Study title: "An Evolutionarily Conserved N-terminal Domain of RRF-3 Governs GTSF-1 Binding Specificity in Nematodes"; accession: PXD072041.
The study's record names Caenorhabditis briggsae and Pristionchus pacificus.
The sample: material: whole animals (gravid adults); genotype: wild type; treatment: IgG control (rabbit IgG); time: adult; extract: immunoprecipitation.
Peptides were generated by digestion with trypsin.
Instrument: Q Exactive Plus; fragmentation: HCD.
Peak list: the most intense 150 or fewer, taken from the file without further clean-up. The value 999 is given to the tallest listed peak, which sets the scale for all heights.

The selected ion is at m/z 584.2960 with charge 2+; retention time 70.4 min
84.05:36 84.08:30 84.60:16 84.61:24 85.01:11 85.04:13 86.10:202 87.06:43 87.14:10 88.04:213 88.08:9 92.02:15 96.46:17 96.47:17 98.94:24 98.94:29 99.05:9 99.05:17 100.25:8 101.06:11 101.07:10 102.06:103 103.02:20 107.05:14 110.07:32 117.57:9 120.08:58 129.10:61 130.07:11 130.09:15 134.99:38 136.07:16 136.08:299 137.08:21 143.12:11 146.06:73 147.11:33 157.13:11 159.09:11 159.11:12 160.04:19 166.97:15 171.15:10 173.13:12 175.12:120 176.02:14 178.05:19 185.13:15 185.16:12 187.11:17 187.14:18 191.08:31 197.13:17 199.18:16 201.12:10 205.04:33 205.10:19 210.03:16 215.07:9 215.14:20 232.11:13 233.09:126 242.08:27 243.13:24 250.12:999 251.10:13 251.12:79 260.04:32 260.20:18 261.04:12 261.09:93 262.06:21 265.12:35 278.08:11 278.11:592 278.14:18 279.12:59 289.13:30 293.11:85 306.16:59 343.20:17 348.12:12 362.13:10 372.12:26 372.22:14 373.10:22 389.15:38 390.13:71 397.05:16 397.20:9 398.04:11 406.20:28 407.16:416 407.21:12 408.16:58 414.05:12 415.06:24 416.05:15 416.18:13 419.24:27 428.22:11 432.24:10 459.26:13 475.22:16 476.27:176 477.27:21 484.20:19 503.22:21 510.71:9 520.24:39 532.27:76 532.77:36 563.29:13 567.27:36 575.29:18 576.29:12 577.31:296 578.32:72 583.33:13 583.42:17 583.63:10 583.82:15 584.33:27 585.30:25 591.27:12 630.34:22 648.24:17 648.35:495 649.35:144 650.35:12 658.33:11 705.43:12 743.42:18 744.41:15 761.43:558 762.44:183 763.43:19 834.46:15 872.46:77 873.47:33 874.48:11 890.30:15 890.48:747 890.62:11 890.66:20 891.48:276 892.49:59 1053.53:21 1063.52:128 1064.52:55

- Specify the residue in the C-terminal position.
  R, arginine.

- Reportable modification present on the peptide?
  No, nothing to report.

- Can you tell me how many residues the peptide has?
  It contains 10 residues.

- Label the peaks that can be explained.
  250.12  a2
890.48  y8
278.11  b2
761.43  y7
648.35  y6
407.16  b3
136.08  Imm-Y
577.31  y5
891.48  y8 isotope
86.10  Imm-L/I
762.44  y7 isotope
476.27  y4
649.35  y6 isotope
175.12  y1
102.06  Imm-E
261.09  b2-NH3
293.11  internal YE
251.12  a2 isotope
872.46  y8-H2O
578.32  y5 isotope
390.13  b3-NH3
279.12  b2 isotope
892.49  y8 2nd isotope
306.16  y2
408.16  b3 isotope
87.06  a1
520.24  b4
389.15  b3-H2O
84.05  Imm-E-H2O
265.12  internal YE-CO
873.47  y8-H2O isotope
289.13  y2-NH3
406.20  internal YEL
419.24  y3
243.13  internal EL
630.34  y6-H2O
137.08  Imm-Y isotope
477.27  y4 isotope
503.22  b4-NH3
215.14  internal EL-CO
743.42  y7-H2O
575.29  p-H2O++
343.20  internal LATG
185.13  internal LA
744.41  y7-NH3
372.22  y7-H2O++
650.35  y6 2nd isotope
874.48  y8-H2O 2nd isotope
157.13  internal LA-CO

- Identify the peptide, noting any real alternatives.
    NYELATGIMR	99%

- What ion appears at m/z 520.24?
  The peak at m/z 520.24 is assigned to b4, which represents the first 4 residues (NYEL), charge 1+.

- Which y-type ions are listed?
  y1, y2, y3, y4, y5, y6, y7 and y8.

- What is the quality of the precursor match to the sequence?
  m/z (calc) = 584.2950; error = +1.8 ppm.